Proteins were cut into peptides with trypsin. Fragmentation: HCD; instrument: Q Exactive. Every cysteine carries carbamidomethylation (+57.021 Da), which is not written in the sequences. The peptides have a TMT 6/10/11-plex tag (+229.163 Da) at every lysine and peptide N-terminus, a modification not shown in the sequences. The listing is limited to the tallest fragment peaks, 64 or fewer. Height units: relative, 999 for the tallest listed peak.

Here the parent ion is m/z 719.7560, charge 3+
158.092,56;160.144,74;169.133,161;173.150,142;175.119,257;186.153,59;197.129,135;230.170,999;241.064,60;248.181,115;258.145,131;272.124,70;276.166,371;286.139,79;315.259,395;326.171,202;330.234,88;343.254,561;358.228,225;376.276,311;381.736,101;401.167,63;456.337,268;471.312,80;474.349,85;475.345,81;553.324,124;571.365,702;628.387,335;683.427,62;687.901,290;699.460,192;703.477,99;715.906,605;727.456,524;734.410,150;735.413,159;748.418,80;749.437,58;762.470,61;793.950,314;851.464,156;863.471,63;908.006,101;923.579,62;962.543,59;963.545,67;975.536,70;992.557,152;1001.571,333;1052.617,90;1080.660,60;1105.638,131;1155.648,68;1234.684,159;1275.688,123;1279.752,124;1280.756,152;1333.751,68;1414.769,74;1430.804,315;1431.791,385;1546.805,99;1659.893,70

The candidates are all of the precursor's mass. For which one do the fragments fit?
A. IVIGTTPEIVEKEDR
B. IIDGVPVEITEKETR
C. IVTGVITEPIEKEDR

It is B, IIDGVPVEITEKETR. Matched b and y ions by option: 3 for A, 21 for B and 4 for C.

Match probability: 99%
Annotation: 158.092 y1-NH3, 169.133 internal VP-CO, 175.119 y1, 197.129 internal VP, 230.170 tag ion, 272.124 internal DGV, 276.166 y2, 286.139 internal IDG, 315.259 a1, 326.171 internal PVE, 343.254 b1, 381.736 y4^2+, 456.337 b2, 553.324 y7^2+, 571.365 b3, 628.387 b4, 699.460 a5, 715.906 y10^2+, 727.456 b5, 762.470 y4, 793.950 y12^2+, 851.464 y13^2+, 908.006 y14^2+, 923.579 b7, 975.536 y6-NH3, 992.557 y6, 1052.617 b8, 1105.638 y7, 1234.684 y8, 1333.751 y9, 1430.804 y10